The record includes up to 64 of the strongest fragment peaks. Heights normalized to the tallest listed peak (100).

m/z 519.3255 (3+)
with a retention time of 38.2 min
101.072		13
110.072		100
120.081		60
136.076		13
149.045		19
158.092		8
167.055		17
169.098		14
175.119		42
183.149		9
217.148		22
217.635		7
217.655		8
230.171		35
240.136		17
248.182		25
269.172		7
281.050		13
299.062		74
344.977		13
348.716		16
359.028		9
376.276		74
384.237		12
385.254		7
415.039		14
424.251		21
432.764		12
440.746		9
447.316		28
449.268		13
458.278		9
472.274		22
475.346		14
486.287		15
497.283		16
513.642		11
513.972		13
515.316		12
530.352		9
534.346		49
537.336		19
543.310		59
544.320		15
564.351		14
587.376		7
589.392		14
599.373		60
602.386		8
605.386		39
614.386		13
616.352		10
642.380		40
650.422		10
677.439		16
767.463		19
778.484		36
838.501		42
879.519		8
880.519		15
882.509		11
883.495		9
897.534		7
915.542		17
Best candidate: (tmt)-QGAIPAAIASAK(tmt)
Est. probability: 0.99
Precursor mass error: +3.0 ppm | Bond coverage: 8 of 11 | Protein's organism: Rattus norvegicus | Precursor neutral mass: 1554.955 Da | Peptide ends: one end was not made by the enzyme
Explained peaks:
101.072		13 <imm. Q>
110.072		100 <?>
120.081		60 <?>
136.076		13 <?>
149.045		19 <?>
158.092		8 <?>
167.055		17 <?>
169.098		14 <?>
175.119		42 <?>
183.149		9 <?>
217.148		22 <?>
217.635		7 <?>
217.655		8 <?>
230.171		35 <whole tag>
240.136		17 <internal PAA>
248.182		25 <?>
269.172		7 <?>
281.050		13 <?>
299.062		74 <?>
344.977		13 <?>
348.716		16 <?>
359.028		9 <?>
376.276		74 <y1>
384.237		12 <?>
385.254		7 <?>
415.039		14 <?>
424.251		21 <?>
432.764		12 <?>
440.746		9 <?>
447.316		28 <y2>
449.268		13 <?>
458.278		9 <?>
472.274		22 <?>
475.346		14 <?>
486.287		15 <b3>
497.283		16 <?>
513.642		11 <?>
513.972		13 <?>
515.316		12 <?>
530.352		9 <?>
534.346		49 <y3>
537.336		19 <?>
543.310		59 <?>
544.320		15 <?>
564.351		14 <?>
587.376		7 <y4-H2O>
589.392		14 <?>
599.373		60 <b4>
602.386		8 <?>
605.386		39 <y4>
614.386		13 <?>
616.352		10 <?>
642.380		40 <?>
650.422		10 <?>
677.439		16 <?>
767.463		19 <b6>
778.484		36 <precursor++>
838.501		42 <b7>
879.519		8 <?>
880.519		15 <?>
882.509		11 <?>
883.495		9 <?>
897.534		7 <?>
915.542		17 <?>

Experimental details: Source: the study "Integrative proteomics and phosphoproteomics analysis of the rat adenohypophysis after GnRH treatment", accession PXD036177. Sample: Rattus norvegicus. enzyme=trypsin. MS/MS on Q Exactive HF, fragmentation by HCD.